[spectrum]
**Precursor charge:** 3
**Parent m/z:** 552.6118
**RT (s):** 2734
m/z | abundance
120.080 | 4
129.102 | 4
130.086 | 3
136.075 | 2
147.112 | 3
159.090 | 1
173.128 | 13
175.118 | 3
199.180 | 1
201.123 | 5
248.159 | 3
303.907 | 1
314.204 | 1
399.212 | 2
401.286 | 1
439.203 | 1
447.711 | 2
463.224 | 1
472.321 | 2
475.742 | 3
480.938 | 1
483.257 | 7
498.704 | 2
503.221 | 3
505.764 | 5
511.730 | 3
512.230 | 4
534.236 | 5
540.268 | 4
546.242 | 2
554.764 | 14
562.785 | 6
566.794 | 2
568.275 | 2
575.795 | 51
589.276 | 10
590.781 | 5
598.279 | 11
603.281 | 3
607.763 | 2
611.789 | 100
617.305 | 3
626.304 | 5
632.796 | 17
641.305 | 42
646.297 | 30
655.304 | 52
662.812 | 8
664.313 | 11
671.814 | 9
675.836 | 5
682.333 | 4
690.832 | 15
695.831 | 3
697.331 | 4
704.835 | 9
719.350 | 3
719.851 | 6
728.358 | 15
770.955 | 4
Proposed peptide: SLLFPAINVNDSVTK and a calcium ion in place of two protons (+37.947 Da), position not fixed by the fragments (40%)
Assigned peaks: F immonium 120.080 | y1-H2O 129.102 | y1-NH3 130.086 | y1 147.112 | a2 173.128 | b2 201.123 | y2 248.159 | b3 314.204 | y11-H2O²⁺ 589.276 | y11²⁺ 598.279 | y12-H2O²⁺ 662.812 | y12²⁺ 671.814 | y13-H2O²⁺ 719.350 | y13-NH3²⁺ 719.851 | y13²⁺ 728.358

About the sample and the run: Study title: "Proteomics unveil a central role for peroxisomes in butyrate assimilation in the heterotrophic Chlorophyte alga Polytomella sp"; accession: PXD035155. Species sampled: Polytomella sp. SAG 198.80. Digestion: trypsin. Instrument of acquisition: Q Exactive HF.